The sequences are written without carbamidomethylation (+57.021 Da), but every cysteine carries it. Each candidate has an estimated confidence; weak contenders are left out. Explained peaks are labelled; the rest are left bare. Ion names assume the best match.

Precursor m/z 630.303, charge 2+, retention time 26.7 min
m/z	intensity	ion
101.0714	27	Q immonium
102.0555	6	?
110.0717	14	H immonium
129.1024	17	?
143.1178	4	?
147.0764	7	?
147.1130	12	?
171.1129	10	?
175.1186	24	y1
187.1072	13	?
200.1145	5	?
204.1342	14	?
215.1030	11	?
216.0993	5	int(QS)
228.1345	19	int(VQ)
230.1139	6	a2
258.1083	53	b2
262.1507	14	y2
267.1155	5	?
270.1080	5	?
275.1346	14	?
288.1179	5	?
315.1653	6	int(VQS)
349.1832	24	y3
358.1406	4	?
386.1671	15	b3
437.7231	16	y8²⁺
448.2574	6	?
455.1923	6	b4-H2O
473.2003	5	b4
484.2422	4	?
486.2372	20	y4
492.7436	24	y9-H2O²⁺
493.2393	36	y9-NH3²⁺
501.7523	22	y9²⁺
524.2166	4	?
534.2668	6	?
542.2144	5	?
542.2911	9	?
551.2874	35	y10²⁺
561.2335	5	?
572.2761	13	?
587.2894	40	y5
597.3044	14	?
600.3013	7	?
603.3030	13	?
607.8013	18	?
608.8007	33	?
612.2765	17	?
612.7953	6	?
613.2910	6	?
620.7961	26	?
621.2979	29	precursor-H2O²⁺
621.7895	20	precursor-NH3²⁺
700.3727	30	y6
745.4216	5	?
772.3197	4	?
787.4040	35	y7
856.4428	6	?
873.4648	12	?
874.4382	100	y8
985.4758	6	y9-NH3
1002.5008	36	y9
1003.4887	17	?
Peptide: (+43.01)-DVQSSLTHSSR, 0.99
Molecular formula: C49H82N18O21; Calculated monoisotopic mass: 1258.5902 Da; Species: Homo sapiens; Measured neutral mass: 1258.591 Da; Residues the ladder does not order: none

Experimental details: Sample source (organism): Homo sapiens. Cleavage enzyme: trypsin. How were the ions fragmented? By HCD.